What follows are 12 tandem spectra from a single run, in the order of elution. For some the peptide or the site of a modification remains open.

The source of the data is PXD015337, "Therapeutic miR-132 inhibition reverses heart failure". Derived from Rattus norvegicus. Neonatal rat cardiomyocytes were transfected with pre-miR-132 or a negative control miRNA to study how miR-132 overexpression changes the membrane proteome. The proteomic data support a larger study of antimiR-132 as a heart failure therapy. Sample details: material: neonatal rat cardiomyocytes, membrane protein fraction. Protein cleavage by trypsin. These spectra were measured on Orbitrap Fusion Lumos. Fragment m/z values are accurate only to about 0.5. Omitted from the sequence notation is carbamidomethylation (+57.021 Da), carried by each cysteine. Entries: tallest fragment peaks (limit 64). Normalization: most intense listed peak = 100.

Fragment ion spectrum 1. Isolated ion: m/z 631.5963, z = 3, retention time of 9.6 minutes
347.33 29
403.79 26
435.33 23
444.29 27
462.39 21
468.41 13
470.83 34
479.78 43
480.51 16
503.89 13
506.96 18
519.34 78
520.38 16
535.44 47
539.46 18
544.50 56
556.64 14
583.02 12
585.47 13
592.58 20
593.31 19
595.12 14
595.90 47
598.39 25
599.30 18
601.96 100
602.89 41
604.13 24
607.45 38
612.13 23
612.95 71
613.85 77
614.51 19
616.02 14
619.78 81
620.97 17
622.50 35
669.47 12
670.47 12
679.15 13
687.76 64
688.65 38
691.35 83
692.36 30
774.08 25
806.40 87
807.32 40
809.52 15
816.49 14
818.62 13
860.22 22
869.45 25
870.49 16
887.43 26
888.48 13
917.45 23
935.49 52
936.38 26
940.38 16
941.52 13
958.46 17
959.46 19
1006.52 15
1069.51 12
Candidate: EKADGGEEAAEDGDGDATR [firm]
Intensity explained: 57%
Bonds covered: 10 of 18
Order not fixed by the main ion series: E1-K2, A3-E8, G13-D14, A17-T18
Annotated peaks: 347.33 y3, 403.79 y8^2, 444.29 b4 or b9^2, 462.39 y4, 468.41 y9^2, 470.83 b10-H2O^2, 479.78 b10^2, 503.89 y10^2, 519.34 y5, 520.38 y5 M+1, 535.44 b11-H2O^2, 539.46 y11^2, 544.50 b11^2, 601.96 b12^2, 687.76 b14^2, 691.35 y7, 692.36 y7 M+1, 774.08 b16^2 or y16-H2O^2, 806.40 y8, 807.32 y8 M+1, 809.52 b17^2 or y17-H2O^2, 816.49 b8, 818.62 y17^2, 860.22 b18^2, 869.45 b9-H2O, 870.49 b9-H2O M+1, 887.43 b9, 888.48 b9 M+1, 935.49 y9, 936.38 y9 M+1, 958.46 b10, 1006.52 y10, 1069.51 b11-H2O

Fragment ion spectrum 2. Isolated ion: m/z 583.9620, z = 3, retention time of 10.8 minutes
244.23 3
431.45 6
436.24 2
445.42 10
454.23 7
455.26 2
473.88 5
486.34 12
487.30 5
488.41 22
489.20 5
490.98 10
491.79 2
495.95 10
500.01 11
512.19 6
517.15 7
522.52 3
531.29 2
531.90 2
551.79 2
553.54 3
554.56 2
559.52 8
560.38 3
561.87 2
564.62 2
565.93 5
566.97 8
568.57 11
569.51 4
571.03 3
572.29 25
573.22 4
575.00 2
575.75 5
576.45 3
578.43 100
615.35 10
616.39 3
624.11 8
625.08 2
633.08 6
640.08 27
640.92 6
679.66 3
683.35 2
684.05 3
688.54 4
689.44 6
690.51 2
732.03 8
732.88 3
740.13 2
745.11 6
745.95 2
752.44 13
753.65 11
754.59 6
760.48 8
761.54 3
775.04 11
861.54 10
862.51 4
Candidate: ITRDEHHTALSNMPK [firm]
Intensity explained: 52%
Bonds covered: 8 of 14
Order not fixed by the main ion series: I1-D4, L10-N12, P14-K15
Annotated peaks: 244.23 y2, 431.45 y8^2, 445.42 b7^2, 486.34 b4, 487.30 b4 M+1, 490.98 y9-H2O^2, 495.95 b8^2, 500.01 y9^2, 531.29 b9^2, 559.52 y10-H2O^2, 568.57 y10^2, 578.43 p-H2O^3, 615.35 b5, 616.39 b5 M+1, 624.11 y11-H2O^2, 688.54 b12^2, 689.44 y6, 752.44 b6, 760.48 y7, 761.54 y7 M+1, 861.54 y8, 862.51 y8 M+1

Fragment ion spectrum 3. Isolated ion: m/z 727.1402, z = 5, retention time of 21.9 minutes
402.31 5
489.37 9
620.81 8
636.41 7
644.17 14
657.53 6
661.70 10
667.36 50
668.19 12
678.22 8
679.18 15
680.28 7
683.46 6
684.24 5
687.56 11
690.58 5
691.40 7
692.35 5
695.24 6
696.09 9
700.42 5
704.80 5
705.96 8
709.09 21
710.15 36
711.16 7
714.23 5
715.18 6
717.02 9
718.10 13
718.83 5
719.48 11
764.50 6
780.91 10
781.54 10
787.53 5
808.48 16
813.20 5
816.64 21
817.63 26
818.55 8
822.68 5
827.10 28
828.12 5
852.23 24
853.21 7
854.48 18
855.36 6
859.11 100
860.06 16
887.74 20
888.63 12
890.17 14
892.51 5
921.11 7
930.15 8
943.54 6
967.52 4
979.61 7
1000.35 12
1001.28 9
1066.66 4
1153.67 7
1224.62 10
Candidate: AEGAGTEEEGTQKESEPQAAADATEVKESAEEKPK [tentative]
Annotated peaks: 667.36 y19^3, 683.46 y6-H2O, 710.15 y20^3, 780.91 y14^2, 816.64 y15^2, 817.63 b16^2, 852.23 y16^2, 887.74 y17^2, 930.15 b18^2, 1000.35 y19^2 or y28-H2O^3

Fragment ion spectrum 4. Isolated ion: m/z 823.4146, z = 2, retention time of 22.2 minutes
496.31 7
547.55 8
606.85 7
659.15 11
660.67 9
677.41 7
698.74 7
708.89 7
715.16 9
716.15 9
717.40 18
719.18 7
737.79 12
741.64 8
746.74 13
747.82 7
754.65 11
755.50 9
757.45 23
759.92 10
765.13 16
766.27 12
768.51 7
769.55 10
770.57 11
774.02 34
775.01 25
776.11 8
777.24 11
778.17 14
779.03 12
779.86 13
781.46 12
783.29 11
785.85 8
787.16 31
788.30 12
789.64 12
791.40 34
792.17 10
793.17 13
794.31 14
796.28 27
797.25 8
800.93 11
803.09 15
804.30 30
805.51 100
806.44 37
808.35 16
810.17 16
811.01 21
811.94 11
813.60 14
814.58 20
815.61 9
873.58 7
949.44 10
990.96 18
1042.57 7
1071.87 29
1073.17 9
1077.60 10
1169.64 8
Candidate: VLLNEQGHYDATTGK [good]
Intensity explained: 11%
Bonds covered: 5 of 14
Order not fixed by the main ion series: L3-E5, G7-D10, A11-K15
Annotated peaks: 717.40 y13^2, 774.02 y14^2, 814.58 p-H2O^2, 873.58 b8-H2O, 949.44 y9, 1077.60 y10, 1169.64 b10

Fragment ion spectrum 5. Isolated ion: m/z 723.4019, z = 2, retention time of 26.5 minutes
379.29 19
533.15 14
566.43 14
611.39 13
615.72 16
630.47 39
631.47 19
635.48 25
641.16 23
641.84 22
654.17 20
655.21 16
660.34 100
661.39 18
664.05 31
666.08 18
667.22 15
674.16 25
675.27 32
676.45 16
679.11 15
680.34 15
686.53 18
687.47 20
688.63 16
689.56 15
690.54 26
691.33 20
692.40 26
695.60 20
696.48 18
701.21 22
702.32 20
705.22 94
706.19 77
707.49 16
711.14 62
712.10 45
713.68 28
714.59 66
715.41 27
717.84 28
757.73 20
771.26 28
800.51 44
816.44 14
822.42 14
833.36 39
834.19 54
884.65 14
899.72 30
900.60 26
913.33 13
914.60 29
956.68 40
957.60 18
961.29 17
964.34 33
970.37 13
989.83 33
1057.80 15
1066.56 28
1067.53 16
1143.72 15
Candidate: DTTASAVAVGLKQGK [good]
Intensity explained: 14%
Bonds covered: 5 of 14
Order not fixed by the main ion series: T2-A4, S5-A6, A8-V9, G10-K15
Annotated peaks: 630.47 y6, 631.47 y6 M+1, 666.08 y14^2, 714.59 p-H2O^2, 800.51 y8, 816.44 b9, 899.72 y9, 1057.80 y11

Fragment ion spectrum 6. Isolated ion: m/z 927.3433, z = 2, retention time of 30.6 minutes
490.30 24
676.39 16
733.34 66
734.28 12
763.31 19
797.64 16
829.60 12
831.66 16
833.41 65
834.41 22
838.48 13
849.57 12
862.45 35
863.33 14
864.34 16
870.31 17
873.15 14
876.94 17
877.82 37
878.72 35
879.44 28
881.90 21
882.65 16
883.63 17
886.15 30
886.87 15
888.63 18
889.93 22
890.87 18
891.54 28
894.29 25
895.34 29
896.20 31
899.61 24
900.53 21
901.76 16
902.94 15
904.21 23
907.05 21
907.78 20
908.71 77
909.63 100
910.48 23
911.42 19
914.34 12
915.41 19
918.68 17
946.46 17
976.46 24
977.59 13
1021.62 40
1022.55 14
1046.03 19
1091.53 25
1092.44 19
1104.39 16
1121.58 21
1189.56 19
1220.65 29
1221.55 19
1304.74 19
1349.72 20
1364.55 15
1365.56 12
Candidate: MDEEEEDNEGGEWER [firm]
Intensity explained: 27%
Bonds covered: 8 of 14
Order not fixed by the main ion series: M1-E4, G11-E12, W13-R15
Annotated peaks: 490.30 y3, 676.39 y5, 733.34 y6, 734.28 y6 M+1, 763.31 b6, 862.45 y7, 863.33 y7 M+1, 918.68 p-H2O^2, 976.46 y8, 977.59 y8 M+1, 1091.53 y9, 1092.44 y9 M+1, 1104.39 b9-NH3, 1121.58 b9, 1220.65 y10, 1221.55 y10 M+1, 1349.72 y11, 1364.55 b12, 1365.56 b12 M+1

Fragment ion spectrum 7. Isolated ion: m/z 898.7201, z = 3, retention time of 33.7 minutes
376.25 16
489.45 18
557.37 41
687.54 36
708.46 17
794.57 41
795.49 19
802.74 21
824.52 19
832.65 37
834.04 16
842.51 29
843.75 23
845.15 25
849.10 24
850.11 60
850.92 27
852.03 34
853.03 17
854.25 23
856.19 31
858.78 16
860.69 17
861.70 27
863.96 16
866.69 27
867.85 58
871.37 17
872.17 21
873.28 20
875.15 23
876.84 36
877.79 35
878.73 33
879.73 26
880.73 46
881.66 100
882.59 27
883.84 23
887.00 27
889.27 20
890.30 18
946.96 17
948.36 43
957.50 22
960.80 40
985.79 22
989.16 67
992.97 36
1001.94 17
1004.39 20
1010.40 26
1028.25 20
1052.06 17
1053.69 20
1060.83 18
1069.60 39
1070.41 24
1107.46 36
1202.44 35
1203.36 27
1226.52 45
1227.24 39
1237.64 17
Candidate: YKDSAQKDDM[+15.9949]IFEDCGSMPSEPK [good]
Intensity explained: 21%
Bonds covered: 8 of 22
Order not fixed by the main ion series: Y1-K2, D3-E13, P19-P22
Annotated peaks: 557.37 y5, 794.57 b13^2, 832.65 y8, 850.11 b22^3, 852.03 b14^2, 960.80 b16^2, 1004.39 b17^2, 1069.60 b18^2, 1107.46 y10, 1202.44 y21^2

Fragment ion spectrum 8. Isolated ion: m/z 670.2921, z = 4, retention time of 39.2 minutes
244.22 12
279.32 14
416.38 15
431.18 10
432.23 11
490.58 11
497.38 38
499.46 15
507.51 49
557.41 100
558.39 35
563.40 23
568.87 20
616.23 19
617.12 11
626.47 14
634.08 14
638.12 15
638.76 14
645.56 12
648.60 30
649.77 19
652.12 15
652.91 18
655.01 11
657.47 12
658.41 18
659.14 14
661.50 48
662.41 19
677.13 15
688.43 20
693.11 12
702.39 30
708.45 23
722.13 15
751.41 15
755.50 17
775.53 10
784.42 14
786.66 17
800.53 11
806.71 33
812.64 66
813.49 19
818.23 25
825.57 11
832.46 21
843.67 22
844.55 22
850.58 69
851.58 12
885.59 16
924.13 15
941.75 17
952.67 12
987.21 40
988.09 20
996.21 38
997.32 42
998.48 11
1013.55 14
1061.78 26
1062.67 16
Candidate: YKDSAQKDDMIFEDCGSMPSEPK [firm]
Intensity explained: 32%
Bonds covered: 8 of 22
Order not fixed by the main ion series: Y1-I11, D14-C15, P19-E21, P22-K23
Annotated peaks: 244.22 y2, 557.41 y5, 558.39 y5 M+1, 648.60 b11^2, 688.43 y6, 722.13 b12^2, 775.53 y7, 786.66 b13^2, 812.64 b21^3, 832.46 y8, 924.13 b15^2, 952.67 b16^2, 987.21 b17-H2O^2, 996.21 b17^2, 1061.78 b18^2

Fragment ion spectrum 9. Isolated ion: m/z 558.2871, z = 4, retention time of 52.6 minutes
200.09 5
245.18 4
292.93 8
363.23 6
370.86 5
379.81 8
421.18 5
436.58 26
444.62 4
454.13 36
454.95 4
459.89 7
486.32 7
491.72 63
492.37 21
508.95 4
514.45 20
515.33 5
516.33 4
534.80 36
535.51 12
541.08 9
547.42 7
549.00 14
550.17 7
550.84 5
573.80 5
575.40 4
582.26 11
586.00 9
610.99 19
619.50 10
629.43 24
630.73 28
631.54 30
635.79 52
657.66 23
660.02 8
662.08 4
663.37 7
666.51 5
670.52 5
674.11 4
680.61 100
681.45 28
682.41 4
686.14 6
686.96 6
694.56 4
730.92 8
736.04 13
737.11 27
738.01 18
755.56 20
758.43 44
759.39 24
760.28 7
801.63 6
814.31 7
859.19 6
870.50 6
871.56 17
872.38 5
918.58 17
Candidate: LHGVRDYAAYNVLEDPELR [firm]
Intensity explained: 53%
Bonds covered: 7 of 18
Order not fixed by the main ion series: L1-A8, Y10-N11, P16-R19
Annotated peaks: 436.58 y7^2, 454.13 b12^3, 491.72 b13^3, 492.37 b9^2, 514.45 y4, 515.33 y4 M+1, 534.80 b14^3, 535.51 a5, 629.43 y5, 630.73 b11^2, 660.02 y11^2, 680.61 b12^2, 737.11 b13^2, 758.43 y6, 759.39 y6 M+1, 801.63 b14^2, 859.19 b15^2, 871.56 y7, 872.38 y7 M+1

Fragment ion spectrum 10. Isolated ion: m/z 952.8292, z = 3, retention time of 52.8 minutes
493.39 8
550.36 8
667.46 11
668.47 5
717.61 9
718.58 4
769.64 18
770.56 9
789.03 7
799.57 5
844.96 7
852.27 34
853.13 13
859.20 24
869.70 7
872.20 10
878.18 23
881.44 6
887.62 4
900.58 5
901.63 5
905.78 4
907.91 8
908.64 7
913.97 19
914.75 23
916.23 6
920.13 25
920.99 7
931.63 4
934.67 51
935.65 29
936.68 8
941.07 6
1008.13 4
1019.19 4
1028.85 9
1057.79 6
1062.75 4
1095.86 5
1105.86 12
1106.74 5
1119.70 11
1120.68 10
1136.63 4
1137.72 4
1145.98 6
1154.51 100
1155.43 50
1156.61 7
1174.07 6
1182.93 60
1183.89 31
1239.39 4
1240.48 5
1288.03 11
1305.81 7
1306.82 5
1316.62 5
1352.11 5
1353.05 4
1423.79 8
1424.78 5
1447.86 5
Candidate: GPAGPIGPPGPAGQPGDKGEGGAPGLPGIAGPR [firm]
Intensity explained: 59%
Bonds covered: 15 of 32
Order not fixed by the main ion series: G1-A3, P9-G10, P11-G13, P15-D17, G19-E20, G22-A23, P24-L26, P27-R33
Annotated peaks: 493.39 b6, 550.36 b7, 667.46 y7, 668.47 y7 M+1, 717.61 y16^2, 852.27 y19^2, 859.20 y29^3, 869.70 b20^2, 872.20 y30-H2O^3 or y30-NH3^3, 878.18 y30^3, 916.23 y20^2, 934.67 y10, 935.65 y10 M+1, 1028.85 y23^2, 1062.75 y12, 1095.86 b26^2, 1105.86 y25^2, 1119.70 y13, 1120.68 y13 M+1, 1136.63 b14-H2O, 1137.72 b14-NH3, 1154.51 y26^2 or b14, 1182.93 y27^2, 1239.39 y28^2, 1288.03 y29^2, 1305.81 y15, 1306.82 y15 M+1, 1423.79 b17, 1424.78 b17 M+1

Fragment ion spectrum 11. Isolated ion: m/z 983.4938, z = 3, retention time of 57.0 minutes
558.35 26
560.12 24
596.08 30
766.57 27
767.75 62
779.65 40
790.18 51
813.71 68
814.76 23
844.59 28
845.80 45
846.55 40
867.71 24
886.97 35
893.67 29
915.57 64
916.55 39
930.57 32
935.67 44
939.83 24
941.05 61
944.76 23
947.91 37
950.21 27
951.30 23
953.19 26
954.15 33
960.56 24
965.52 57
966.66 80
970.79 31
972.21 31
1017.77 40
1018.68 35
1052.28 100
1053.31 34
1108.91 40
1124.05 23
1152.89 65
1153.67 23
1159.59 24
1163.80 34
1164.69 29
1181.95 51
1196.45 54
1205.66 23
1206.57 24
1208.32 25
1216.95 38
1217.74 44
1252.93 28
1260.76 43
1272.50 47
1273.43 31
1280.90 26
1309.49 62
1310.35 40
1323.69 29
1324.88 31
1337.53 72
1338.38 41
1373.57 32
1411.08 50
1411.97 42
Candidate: KFIQESIFGLCPHMTEDNKDLIQGK [firm]
Intensity explained: 43%
Bonds covered: 17 of 24
Order not fixed by the main ion series: E5-S6, F8-G9, P12-H13, E16-D17, N18-D20, G24-K25
Annotated peaks: 558.35 y5, 596.08 y15^3, 779.65 b13^2, 813.71 y14^2, 846.55 b7, 893.67 y15^2, 915.57 y8, 916.55 y8 M+1, 950.21 y16^2, 1017.77 b17^2, 1052.28 y18^2, 1108.91 y19^2, 1159.59 y10, 1163.80 b10, 1164.69 b10 M+1, 1196.45 b20^2, 1216.95 y21^2, 1252.93 b21^2, 1260.76 y11, 1280.90 y22^2, 1309.49 b22^2, 1323.69 b11, 1337.53 y23^2, 1373.57 b23^2, 1411.08 y24^2

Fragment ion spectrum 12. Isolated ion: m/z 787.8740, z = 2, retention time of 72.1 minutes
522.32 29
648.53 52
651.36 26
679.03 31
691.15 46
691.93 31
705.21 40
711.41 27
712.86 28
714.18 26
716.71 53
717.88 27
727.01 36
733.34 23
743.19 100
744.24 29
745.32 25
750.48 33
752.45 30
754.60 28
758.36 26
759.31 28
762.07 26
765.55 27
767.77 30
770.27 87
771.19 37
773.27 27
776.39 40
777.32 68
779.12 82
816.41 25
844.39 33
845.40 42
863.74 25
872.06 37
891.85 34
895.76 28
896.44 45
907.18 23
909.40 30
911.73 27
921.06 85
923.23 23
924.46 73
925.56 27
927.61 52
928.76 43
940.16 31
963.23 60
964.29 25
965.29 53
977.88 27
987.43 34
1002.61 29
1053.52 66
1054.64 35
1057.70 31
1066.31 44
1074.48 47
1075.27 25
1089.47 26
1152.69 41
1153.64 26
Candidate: GFAFVEFESEDVAK [good]
Intensity explained: 24%
Bonds covered: 5 of 13
Order not fixed by the main ion series: G1-F4, S9-K14
Annotated peaks: 522.32 b5, 648.53 y6, 651.36 b6, 777.32 y7, 779.12 p-H2O^2, 924.46 y8, 925.56 y8 M+1, 927.61 b8, 1053.52 y9, 1054.64 y9 M+1, 1152.69 y10, 1153.64 y10 M+1